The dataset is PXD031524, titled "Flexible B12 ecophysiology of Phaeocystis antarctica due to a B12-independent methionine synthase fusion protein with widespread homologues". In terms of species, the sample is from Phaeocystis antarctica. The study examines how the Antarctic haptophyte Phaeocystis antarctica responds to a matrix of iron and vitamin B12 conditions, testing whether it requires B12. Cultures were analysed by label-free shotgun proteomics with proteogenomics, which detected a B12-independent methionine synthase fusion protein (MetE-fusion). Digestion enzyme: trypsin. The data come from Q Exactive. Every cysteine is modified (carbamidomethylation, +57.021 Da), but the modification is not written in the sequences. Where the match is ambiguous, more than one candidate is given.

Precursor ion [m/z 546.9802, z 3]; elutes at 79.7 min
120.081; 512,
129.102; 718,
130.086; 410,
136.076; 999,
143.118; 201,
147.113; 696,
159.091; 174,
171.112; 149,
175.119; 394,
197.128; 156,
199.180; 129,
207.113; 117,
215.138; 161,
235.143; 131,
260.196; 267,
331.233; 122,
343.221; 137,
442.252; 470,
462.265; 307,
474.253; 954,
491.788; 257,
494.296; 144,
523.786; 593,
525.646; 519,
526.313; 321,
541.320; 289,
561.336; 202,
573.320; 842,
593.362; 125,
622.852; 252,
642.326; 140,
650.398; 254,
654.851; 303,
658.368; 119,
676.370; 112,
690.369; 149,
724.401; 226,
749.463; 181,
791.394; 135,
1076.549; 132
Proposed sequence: RK(me2)TVTAM(ox)DVVYALK
Assignment confidence: leaning, 65%
Lower-ranked matches: R(me2)KTVTAM(ox)DVVYALK - doubtful, 15%
Same sequence; the site is what is uncertain.
Observed mass: 1637.919 Da
Ions assigned (top candidate): y1 = 147.113, y2 = 260.196, y3 = 331.233, y4 = 494.296, y5 = 593.362, b6²⁺ = 343.221, b8²⁺ = 474.253, b9²⁺ = 523.786, b10²⁺ = 573.320, b11²⁺ = 654.851, b12²⁺ = 690.369, y1-H2O = 129.102, y1-NH3 = 130.086, precursor-CH4SO³⁺ = 525.646, Imm-Y = 136.076